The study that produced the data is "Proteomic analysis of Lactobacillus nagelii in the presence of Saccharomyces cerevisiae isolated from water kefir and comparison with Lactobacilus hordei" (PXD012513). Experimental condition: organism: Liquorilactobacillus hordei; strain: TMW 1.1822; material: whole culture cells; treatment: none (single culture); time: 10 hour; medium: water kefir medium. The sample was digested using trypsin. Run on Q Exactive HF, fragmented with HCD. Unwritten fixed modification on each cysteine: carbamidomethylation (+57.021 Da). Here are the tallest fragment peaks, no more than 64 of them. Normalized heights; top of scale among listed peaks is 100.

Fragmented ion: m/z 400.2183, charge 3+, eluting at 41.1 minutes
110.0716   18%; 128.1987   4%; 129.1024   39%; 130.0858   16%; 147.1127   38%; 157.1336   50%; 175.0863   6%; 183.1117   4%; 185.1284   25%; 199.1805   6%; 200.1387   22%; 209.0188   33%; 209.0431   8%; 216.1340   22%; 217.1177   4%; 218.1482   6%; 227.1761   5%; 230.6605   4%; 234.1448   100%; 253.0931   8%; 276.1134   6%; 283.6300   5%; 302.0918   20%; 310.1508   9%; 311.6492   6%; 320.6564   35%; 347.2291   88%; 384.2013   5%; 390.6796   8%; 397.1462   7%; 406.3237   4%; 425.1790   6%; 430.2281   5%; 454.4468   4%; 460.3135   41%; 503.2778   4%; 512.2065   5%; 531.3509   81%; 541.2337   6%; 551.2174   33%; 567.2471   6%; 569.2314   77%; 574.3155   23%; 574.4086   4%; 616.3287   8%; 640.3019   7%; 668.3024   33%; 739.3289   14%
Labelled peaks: 147.1127 y1 +K | 234.1448 y2 +S | 347.2291 y3 +I | 460.3135 y4 +L | 230.6605 y4++ | 531.3509 y5 +A | 310.1508 b3 +TAH | 425.1790 b4 +D | 512.2065 b5 +S | 569.2314 b6 +G | 668.3024 b7 +V | 129.1024 y1-H2O | 130.0858 y1-NH3 | 216.1340 y2-H2O | 217.1177 y2-NH3 | 551.2174 b6-H2O | 276.1134 b6-H2O++ | 541.2337 a6 | 640.3019 a7 | 157.1336 internal AL-CO | 185.1284 internal AL | 199.1805 internal LI-CO | 227.1761 internal LI | 253.0931 internal HD | 397.1462 internal HDSG | 110.0716 imm(H)
Peptide: TAHDSGVALISK
Estimated confidence: 99%
Modifications: none | Calculated monoisotopic mass: 1197.6354 Da | Share of listed intensity explained: 76% | Bonds covered: 9 of 11 | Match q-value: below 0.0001 | Observed mass: 1197.633 Da